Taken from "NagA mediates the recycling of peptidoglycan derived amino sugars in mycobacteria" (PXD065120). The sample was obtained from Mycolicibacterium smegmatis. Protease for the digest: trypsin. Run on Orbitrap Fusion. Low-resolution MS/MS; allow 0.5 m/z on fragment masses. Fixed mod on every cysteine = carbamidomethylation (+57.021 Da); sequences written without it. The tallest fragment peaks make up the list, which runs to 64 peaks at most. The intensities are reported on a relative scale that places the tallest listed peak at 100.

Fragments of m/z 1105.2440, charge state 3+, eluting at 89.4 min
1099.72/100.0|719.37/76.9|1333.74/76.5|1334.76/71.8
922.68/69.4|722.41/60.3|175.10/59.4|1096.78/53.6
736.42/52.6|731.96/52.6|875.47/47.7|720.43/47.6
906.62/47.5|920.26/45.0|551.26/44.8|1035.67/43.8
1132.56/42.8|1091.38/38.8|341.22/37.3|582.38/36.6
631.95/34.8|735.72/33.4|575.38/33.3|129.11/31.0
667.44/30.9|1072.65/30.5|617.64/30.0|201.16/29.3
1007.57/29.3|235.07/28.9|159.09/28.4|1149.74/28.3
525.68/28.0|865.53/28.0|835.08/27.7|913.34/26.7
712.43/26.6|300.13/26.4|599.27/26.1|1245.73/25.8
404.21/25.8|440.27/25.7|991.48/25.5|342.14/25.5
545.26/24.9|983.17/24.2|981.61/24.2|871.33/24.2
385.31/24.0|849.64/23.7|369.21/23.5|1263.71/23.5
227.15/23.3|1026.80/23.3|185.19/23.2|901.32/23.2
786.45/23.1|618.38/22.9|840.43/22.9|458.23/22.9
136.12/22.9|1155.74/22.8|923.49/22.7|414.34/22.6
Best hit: VPAPDRVEWVLAHPTGITEIQEGTLTVGGDR 90%
PTMs: none; Error: -0.0 ppm; Explained intensity: 34%; Cleavages seen: 12 of 30; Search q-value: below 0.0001; Observed mass: 3312.710 Da; Order not fixed by the main ion series: V1-V10, P14-T15, G16-I17, T18-E19, G23-V27, G28-D30
Ions assigned:
y1	175.10
y4	404.21
y9	875.47
y11	1132.56
y12	1245.73
y18^2	922.68
y19^2	991.48
b10	1149.74
b10^2	575.38
b11^2	631.95
b12	1333.74
b12^2	667.44
b15^2	835.08
b17^2	920.26
b20^2	1091.38
b21^2	1155.74
b6-H2O	618.38
immonium W	159.09
b12 13C	1334.76